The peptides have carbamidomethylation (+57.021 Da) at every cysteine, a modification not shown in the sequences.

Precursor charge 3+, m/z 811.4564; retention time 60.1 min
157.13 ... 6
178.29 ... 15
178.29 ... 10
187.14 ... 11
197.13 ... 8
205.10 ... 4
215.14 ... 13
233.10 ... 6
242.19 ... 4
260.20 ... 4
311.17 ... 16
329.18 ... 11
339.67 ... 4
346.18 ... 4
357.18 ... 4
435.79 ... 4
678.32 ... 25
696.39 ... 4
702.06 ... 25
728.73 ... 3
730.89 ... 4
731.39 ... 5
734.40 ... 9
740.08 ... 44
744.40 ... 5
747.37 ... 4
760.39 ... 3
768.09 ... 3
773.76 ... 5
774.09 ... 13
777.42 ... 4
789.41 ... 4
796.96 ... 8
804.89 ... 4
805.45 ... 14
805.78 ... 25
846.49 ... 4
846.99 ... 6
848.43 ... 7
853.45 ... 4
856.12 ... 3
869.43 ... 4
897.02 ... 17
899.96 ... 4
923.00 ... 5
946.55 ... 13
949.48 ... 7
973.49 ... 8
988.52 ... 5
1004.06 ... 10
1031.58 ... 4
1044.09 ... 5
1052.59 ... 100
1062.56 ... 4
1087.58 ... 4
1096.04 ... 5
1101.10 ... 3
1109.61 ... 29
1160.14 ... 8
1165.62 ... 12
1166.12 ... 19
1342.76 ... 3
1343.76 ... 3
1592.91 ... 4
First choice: LTNPDVTVHLEVEDDRLLLIK
P(correct): 99%
Not ruled out: nothing close
Modifications: none; Monoisotopic mass: 2431.3322 Da; Error: +6.2 ppm; Bonds covered: 12 of 20; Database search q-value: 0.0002; Species: Escherichia coli; Residues whose order the peaks leave open: H9-L10, E11-D14, D15-L18, I20-K21
Fragment matches: y2 +IK = 260.20, y3^2 +L = 187.14, y7^2 = 435.79, y11 = 1342.76, y13 +HL = 1592.91, y13^2 = 796.96, y14^2 +V = 846.49, y15^2 +T = 897.02, y16^2 +V = 946.55, y17^2 +D = 1004.06, y18^2 +P = 1052.59, y18^3 = 702.06, y19^2 +N = 1109.61, y19^3 = 740.08, y20^2 +T = 1160.14, y20^3 = 773.76, b2 +LT = 215.14, b3 +N = 329.18, y2-H2O = 242.19, y18-NH3^2 = 1044.09, y19-NH3^2 = 1101.10, b2-H2O = 197.13, b3-H2O = 311.17, precursor-H2O^3 = 805.45, precursor-NH3^3 = 805.78, y20^3 iso1 = 774.09, y14^2 iso1 = 846.99, y11 iso1 = 1343.76

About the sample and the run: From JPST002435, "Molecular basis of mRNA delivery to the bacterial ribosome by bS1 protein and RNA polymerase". The sample was prepared from Escherichia coli. The sample: fraction: peptide SEC fraction 7. Digestion was done with trypsin. The spectra come from Orbitrap Fusion Lumos, and fragmentation was by HCD.